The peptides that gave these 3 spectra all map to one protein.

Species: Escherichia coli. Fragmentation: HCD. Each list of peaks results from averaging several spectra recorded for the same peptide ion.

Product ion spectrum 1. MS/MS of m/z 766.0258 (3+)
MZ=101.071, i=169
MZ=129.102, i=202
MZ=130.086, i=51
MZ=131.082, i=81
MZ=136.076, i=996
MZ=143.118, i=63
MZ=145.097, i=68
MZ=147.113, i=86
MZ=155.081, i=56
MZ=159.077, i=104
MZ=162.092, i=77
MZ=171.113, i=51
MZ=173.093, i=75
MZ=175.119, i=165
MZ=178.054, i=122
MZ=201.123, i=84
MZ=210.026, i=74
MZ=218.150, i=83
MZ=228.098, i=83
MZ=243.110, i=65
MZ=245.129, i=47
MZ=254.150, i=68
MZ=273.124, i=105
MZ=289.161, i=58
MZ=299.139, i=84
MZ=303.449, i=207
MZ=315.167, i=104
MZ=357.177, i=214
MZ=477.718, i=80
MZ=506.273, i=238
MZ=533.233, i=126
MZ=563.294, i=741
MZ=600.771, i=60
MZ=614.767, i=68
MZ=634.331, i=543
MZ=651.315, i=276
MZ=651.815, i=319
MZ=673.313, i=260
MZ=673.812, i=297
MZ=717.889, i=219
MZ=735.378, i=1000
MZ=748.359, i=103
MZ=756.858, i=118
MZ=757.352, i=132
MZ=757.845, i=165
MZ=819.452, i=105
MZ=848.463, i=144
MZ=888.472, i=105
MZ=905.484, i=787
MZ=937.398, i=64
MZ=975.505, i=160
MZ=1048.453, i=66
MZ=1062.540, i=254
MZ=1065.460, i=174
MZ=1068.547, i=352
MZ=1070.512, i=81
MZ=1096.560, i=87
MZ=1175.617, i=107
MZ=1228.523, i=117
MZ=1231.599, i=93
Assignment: ASSGDYNKNQYYGITAGPAYR (99%)
Interpreted peaks:
y7	735.378
imm(Y)	136.076
y9	905.484
y5	563.294
y6	634.331
y10	1068.547
y4	506.273
b10	1065.460
imm(Q)	101.071
y1	175.119
y8	848.463
b10^2+	533.233
b11	1228.523
b2	159.077
b3-H2O	228.098
a2	131.082
TA internal	173.093
b11^2+	614.767
TA-CO internal	145.097
NQ internal	243.110
b9	937.398
GI-CO internal	143.118
GP internal	155.081
GI internal	171.113
y4-NH3^2+	245.129

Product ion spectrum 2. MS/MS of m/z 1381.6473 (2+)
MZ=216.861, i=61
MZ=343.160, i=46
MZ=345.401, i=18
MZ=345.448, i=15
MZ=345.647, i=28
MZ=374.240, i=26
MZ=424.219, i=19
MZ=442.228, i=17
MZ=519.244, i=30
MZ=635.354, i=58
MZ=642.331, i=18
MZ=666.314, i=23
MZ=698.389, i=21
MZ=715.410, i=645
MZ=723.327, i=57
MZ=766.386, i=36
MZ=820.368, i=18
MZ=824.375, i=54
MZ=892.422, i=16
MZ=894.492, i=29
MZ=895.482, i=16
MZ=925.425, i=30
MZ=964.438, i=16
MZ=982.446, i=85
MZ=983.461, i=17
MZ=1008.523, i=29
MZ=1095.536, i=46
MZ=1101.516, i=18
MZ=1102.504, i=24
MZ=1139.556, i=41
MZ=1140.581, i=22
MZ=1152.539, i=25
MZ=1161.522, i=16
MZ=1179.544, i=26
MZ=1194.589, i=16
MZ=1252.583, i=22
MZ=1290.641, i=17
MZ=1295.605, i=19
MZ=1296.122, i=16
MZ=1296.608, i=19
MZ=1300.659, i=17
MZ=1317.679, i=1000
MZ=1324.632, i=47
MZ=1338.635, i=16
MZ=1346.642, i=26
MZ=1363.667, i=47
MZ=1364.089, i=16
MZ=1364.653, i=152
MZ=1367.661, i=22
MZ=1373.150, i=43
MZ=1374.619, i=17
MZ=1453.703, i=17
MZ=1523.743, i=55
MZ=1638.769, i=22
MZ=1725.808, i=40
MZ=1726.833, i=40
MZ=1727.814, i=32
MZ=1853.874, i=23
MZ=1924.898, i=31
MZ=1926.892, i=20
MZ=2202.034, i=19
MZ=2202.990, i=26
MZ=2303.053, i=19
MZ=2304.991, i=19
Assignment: ATSTVTGGYAQSDAQGQMNKMGGFNLK (99%)
Interpreted peaks:
y6	635.354
y14	1523.743
y12	1324.632
b4-H2O	343.160
parent-NH3^2+	1373.150
y10	1139.556
y16	1725.808
y16 M+1	1726.833
y7	766.386
y16 M+2	1727.814
y18	1924.898
y9	1008.523
y8	894.492
y3	374.240
y17	1853.874
y15	1638.769
y25^2+ M+2	1296.608
y21	2202.034
y22	2303.053
y25^2+	1295.605
y21^2+	1101.516
b9-H2O	820.368
b5-H2O	442.228
y25^2+ M+1	1296.122
y8 M+1	895.482

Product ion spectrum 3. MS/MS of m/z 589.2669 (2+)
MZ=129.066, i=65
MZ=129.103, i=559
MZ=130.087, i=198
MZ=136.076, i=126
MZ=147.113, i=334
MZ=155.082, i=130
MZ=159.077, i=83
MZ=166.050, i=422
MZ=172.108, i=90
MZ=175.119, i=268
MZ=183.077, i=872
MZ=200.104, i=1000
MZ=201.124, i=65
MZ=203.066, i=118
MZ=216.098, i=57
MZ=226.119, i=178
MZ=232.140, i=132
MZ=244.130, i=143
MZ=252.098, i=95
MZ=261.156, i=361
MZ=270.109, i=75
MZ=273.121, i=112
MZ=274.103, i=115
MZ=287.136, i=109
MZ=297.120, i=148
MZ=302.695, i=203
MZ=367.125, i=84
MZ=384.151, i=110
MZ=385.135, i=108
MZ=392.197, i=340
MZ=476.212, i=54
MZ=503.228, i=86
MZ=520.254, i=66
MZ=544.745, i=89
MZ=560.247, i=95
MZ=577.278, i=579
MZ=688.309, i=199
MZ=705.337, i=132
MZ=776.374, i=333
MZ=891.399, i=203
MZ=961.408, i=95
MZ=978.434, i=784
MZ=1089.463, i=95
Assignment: AQSDAQGQMNK (99%)
Interpreted peaks:
b2	200.104
b2-NH3	183.077
y9	978.434
y5	577.278
y1-H2O	129.103
y2	261.156
y3	392.197
y1	147.113
y7	776.374
y8	891.399
y6-NH3	688.309
y1-NH3	130.087
y2-NH3	244.130
y6	705.337
SD internal	203.066
SDA internal	274.103
b4-H2O	384.151
b3	287.136
b4-NH3	385.135
y5-NH3	560.247
y9-NH3	961.408
y10-NH3	1089.463
a2	172.108
y10-H2O^2+	544.745
y4-NH3	503.228
b3-NH3	270.109
y4	520.254
QS internal	216.098

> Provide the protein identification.
Outer membrane protein X (ompX, P0A917).

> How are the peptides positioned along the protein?
ATSTVTGGYAQSDAQGQMNKMGGFNLK (24-50), AQSDAQGQMNK (33-43), ASSGDYNKNQYYGITAGPAYR (75-95).

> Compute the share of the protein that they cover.
The peptides cover 48 of the 171 residues, i.e. 28%.